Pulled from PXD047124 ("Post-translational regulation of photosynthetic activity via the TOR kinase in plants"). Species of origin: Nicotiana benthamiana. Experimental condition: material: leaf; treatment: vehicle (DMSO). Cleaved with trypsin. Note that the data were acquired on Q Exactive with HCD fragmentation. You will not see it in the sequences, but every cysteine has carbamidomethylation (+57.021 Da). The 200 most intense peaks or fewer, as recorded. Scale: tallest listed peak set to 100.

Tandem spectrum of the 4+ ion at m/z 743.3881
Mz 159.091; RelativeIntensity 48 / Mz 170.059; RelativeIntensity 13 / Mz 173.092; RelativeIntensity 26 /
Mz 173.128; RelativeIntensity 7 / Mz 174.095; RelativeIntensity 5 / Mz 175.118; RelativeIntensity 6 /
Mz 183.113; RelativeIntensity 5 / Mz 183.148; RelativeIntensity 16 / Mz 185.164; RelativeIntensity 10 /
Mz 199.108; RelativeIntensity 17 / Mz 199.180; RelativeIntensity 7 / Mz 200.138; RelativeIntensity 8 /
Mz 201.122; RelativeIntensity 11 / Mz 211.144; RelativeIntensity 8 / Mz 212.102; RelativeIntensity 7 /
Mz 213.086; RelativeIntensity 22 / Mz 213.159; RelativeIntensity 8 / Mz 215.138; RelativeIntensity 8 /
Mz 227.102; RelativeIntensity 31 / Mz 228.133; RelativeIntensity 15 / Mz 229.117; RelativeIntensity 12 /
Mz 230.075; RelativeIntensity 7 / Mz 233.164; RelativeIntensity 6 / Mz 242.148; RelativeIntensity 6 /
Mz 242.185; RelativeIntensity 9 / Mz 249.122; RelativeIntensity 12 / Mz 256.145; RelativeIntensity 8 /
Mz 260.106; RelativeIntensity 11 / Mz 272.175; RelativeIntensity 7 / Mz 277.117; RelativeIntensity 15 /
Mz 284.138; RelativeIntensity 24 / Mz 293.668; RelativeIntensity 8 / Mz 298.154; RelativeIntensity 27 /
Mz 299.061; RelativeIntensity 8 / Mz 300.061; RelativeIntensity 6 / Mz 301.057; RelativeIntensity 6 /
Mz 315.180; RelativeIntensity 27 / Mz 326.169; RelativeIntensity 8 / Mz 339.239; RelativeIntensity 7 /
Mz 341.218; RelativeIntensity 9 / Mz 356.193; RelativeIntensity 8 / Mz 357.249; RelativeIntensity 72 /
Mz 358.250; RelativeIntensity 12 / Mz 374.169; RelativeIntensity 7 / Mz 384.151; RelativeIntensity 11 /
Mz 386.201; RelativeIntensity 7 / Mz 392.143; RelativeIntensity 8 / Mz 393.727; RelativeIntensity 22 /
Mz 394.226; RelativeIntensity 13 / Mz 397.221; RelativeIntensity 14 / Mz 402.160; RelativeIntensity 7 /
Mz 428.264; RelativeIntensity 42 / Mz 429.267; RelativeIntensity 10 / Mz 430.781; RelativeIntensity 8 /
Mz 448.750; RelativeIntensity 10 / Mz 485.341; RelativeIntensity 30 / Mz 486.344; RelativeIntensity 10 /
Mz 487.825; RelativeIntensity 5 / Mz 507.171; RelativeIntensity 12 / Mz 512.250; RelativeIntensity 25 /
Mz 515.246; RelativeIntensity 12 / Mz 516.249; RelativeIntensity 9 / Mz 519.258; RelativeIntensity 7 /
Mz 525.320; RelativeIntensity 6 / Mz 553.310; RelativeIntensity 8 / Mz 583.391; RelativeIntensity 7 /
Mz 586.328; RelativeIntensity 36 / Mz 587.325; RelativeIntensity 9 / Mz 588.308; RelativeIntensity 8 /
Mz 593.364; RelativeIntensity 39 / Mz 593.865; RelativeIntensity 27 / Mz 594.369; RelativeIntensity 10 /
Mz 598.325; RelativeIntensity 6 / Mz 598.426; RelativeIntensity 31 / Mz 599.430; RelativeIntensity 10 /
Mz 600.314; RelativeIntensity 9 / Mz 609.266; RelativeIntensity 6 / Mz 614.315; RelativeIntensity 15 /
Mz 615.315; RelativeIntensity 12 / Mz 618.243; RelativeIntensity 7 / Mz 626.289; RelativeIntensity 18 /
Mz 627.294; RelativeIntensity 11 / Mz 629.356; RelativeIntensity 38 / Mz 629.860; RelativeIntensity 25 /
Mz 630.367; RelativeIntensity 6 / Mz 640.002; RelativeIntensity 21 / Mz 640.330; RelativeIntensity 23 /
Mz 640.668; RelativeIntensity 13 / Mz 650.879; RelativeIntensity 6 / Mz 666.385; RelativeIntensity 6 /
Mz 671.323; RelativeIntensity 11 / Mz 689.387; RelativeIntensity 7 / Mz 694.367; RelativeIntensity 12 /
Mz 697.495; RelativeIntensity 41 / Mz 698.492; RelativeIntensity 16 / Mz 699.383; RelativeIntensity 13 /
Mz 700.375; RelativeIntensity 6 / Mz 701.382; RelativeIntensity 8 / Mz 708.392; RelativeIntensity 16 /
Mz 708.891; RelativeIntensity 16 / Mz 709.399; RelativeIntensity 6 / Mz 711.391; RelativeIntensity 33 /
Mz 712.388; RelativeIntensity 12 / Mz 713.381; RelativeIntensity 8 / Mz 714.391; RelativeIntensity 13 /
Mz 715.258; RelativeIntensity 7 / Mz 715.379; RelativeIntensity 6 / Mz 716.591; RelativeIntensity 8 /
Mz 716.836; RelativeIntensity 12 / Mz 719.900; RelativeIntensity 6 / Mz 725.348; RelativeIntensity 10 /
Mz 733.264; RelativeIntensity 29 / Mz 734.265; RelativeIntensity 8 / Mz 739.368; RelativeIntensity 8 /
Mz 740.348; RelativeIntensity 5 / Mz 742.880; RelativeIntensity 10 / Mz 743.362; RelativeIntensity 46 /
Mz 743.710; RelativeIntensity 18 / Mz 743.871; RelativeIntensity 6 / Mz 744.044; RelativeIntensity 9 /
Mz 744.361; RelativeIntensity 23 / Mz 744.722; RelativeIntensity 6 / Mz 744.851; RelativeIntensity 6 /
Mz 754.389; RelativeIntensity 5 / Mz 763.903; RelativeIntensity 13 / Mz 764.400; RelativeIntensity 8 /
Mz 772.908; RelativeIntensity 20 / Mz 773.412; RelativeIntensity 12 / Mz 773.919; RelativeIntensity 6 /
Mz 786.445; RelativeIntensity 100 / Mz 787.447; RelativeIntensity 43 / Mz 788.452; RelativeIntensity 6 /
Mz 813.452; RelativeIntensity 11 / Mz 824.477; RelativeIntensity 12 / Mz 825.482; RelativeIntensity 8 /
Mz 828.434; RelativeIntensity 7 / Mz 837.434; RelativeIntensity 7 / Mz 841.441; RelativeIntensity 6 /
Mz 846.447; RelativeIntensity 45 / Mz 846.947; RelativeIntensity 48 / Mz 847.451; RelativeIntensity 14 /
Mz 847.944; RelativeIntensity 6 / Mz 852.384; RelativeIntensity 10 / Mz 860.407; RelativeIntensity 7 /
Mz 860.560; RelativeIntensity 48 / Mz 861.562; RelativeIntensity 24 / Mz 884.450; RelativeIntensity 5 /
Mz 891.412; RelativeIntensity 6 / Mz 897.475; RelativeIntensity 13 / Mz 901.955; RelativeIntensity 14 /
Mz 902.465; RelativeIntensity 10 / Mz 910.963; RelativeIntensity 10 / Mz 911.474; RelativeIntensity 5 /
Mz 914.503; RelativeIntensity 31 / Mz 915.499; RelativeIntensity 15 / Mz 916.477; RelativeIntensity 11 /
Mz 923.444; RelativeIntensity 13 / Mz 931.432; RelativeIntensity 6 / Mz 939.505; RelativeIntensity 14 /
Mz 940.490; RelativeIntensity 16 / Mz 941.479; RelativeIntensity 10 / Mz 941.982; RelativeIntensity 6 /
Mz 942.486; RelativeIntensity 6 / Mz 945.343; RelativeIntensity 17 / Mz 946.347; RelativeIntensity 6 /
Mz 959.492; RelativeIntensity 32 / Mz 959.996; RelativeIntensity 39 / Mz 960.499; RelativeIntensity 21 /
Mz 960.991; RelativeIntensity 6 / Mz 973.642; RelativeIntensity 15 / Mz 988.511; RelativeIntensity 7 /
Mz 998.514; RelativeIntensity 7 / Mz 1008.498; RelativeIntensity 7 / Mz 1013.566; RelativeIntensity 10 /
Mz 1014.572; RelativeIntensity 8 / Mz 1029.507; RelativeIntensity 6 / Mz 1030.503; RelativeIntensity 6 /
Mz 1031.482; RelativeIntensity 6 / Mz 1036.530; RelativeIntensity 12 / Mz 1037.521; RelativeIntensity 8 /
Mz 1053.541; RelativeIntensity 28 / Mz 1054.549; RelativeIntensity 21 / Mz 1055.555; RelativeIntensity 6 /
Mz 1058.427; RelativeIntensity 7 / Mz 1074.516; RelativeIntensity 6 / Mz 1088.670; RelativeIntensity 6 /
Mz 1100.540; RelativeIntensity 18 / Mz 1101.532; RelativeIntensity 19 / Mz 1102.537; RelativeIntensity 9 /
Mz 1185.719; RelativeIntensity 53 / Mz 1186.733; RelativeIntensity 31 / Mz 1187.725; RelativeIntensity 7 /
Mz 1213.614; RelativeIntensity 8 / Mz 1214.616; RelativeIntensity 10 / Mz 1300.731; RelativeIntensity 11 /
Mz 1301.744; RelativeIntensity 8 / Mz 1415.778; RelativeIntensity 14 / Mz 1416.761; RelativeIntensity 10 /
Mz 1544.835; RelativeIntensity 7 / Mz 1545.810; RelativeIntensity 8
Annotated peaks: imm W 159.091, int(IP-CO) 183.148, int(VL-CO) 185.164, int(PE-CO) 199.108, int(ID-CO) 201.122, int(IP) 211.144, int(NP) 212.102, int(DP) 213.086, int(VL) 213.159, int(PE) 227.102, int(ID) 229.117, int(DN) 230.075, y(2)-H2O 242.185, int(EF-CO) 249.122, int(PW-CO) 256.145, int(EF) 277.117, int(PW) 284.138, b(2)-NH3 298.154, b(2) 315.180, int(PDL) 326.169, y(3)-H2O 339.239, y(3) 357.249, y(3) iso1 358.250, int(PEF) 374.169, int(FED) 392.143, int(IPW) 397.221, b(3) 428.264, b(3) iso1 429.267, y(7)²⁺ 430.781, y(4) 485.341, y(4) iso1 486.344, int(FEDD) 507.171, int(PWID) 512.250, b(4) 525.320, y(10)²⁺ 593.364, y(10)²⁺ iso1 593.865, y(10)²⁺ iso2 594.369, y(5) 598.426, y(5) iso1 599.430, int(PWIDN) 626.289, int(PWIDN) iso1 627.294, y(16)³⁺ 640.002, y(11)²⁺ 650.879, b(5)-NH3 694.367, y(6) 697.495, y(6) iso1 698.492, y(12)-H2O²⁺ 699.383, int(PDLYVL) 701.382, y(12)²⁺ 708.392, y(12)²⁺ iso1 708.891, y(12)²⁺ iso2 709.399, b(5) 711.391, int(PEFEDD) 733.264, int(PEFEDD) iso1 734.265, y(13)-H2O²⁺ 763.903, y(13)-H2O²⁺ iso1 764.400, y(13)²⁺ 772.908, y(13)²⁺ iso1 773.412, y(13)²⁺ iso2 773.919, b(6) 824.477, b(6) iso1 825.482, y(14)-H2O²⁺ 837.434, y(14)²⁺ 846.447, y(14)²⁺ iso1 846.947, y(14)²⁺ iso2 847.451, y(7) 860.560, y(7) iso1 861.562, y(15)-H2O²⁺ 901.955, y(15)-H2O²⁺ iso1 902.465, y(15)²⁺ 910.963, b(7) 939.505, y(16)²⁺ 959.492, y(16)²⁺ iso1 959.996, y(16)²⁺ iso2 960.499, y(8) 973.642, b(8)-NH3 1036.530, b(8) 1053.541, b(8) iso1 1054.549, b(8) iso2 1055.555, y(9) 1088.670, y(10) 1185.719, y(20)-H2O²⁺ 1214.616, y(11) 1300.731, y(11) iso1 1301.744, y(12) 1415.778, y(13) 1544.835
Candidate peptides:
1) WKIPWIDNPEFEDDPDLYVLKPIK (very high)
Elemental formula: C143H208N30O39
Calculated monoisotopic mass: 2969.5215 Da
Matched intensity: 54%
Backbone bonds with an ion: 20 of 23
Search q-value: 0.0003
Precursor neutral mass: 2969.523 Da
Order not fixed by the main ion series: W1-K2, P22-K24